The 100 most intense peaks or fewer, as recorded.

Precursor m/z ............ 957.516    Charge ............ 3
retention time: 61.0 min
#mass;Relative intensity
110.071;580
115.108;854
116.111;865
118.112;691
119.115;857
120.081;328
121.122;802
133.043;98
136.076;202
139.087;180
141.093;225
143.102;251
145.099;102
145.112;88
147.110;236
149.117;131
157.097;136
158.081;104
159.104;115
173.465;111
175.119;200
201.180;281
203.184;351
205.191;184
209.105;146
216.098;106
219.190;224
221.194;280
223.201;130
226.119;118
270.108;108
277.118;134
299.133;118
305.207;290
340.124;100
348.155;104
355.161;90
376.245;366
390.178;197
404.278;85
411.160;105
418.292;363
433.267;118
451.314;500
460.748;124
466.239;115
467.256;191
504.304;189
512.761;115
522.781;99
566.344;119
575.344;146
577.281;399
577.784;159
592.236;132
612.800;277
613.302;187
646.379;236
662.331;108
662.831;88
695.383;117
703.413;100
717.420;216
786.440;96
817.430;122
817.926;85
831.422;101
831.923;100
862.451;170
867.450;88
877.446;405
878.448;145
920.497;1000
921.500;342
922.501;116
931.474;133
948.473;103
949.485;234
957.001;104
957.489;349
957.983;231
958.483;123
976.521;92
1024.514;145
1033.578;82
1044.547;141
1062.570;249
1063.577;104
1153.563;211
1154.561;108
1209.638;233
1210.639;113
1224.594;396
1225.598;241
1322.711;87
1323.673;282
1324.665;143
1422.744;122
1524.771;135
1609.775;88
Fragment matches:
y1 +K(itraq8) 451.314
y2 +D 566.344
y3 +E 695.383
y5 +PQ 920.497
y5++ 460.748
y6 +I 1033.578
b1 +(itraq8)-I 418.292
b3 +NN 646.379
b4 +A 717.420
b5 +C(cam) 877.446
b6 +F 1024.514
b7 +E 1153.563
b8 +A 1224.594
b9 +V 1323.673
b10 +V 1422.744
internal-FEA 348.155
internal-PQE 355.161
C(cam) immonium 133.043
tag reporter 115.108
tag reporter 116.111
tag reporter 118.112
tag reporter 119.115
tag reporter 121.122
b5 M+1 878.448
y5 M+1 921.500
y5 M+2 922.501
b7 M+1 1154.561
b8 M+1 1225.598
b9 M+1 1324.665
Match: (itraq8)-INNAC(cam)FEAVVVTNTIPQEDK(itraq8)
Reliability: 90%
Other contenders: n/a
Formula: C111[13C]14H204N32[15N]2O40S
Calculated mass: 2869.5105 Da
Matched intensity: 45%
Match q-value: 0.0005
Measured neutral mass: 2869.526 Da

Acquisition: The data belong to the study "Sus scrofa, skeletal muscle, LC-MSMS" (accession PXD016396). Sample: Sus scrofa domesticus. The proteins underwent trypsin digestion. Mass spectrometer: Orbitrap Fusion. Fragmentation method: HCD.